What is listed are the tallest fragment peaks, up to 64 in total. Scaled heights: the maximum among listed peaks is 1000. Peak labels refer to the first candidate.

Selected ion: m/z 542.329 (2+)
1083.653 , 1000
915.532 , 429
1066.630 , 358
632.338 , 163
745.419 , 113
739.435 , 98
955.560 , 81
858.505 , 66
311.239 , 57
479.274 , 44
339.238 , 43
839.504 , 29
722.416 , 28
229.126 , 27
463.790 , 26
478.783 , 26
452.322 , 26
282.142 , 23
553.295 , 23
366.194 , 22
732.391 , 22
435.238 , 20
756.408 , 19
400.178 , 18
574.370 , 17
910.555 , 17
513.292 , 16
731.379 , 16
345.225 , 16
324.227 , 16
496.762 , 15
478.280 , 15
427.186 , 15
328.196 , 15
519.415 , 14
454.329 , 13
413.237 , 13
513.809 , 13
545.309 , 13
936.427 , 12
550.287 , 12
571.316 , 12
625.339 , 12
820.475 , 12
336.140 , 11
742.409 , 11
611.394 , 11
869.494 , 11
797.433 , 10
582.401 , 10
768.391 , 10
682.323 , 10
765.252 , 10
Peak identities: none
Candidate: not identified
Observed mass: 1082.643 Da

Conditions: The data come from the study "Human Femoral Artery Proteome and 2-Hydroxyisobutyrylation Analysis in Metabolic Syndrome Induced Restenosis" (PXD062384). Sample source (organism): Homo sapiens. Digestion of the proteins employed trypsin. For these measurements the instrument was timsTOF Pro. Peaks come from MaxQuant's processed lists, in which most multiply charged fragments are given as 1+.